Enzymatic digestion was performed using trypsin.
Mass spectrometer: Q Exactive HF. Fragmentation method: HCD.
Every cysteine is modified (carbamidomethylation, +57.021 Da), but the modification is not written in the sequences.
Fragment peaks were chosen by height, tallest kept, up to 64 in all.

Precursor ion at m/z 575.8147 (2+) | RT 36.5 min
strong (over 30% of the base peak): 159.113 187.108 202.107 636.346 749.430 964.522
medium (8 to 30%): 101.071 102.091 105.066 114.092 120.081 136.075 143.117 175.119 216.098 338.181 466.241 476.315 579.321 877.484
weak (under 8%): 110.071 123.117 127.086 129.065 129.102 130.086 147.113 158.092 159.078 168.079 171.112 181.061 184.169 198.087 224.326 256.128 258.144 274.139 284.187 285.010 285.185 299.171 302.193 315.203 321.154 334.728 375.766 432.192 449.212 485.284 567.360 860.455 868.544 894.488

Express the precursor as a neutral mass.
1149.615 Da, found by subtracting 1.00728 from the m/z and multiplying the difference by 2.

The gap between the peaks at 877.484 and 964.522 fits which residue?
The observed gap, 87.038, agrees with the residue mass of serine (S), 87.032.

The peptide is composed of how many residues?
It contains 10 residues.

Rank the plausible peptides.
- SVSQLGIQYR 99%

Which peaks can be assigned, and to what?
{"imm(Q)": 101.07, "imm(Y)": 136.08, "int. LG-CO": 143.12, "y_1-NH3": 158.09, "a_2": 159.11, "int. LG": 171.11, "y_1": 175.12, "b_2": 187.11, "int. SQ-H2O": 198.09, "int. SQ": 216.10, "b_3-H2O": 256.13, "b_3": 274.14, "int. QLG": 299.17, "y_2-NH3": 321.15, "y_2": 338.18, "y_3-NH3": 449.21, "y_3": 466.24, "y_4": 579.32, "y_5": 636.35, "y_6": 749.43, "y_7-NH3": 860.46, "y_7": 877.48, "y_8": 964.52}

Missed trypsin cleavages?
The peptide contains none.

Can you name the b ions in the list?
b2 and b3.

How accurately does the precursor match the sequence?
Calc. m/z 575.8144, error +0.5 ppm.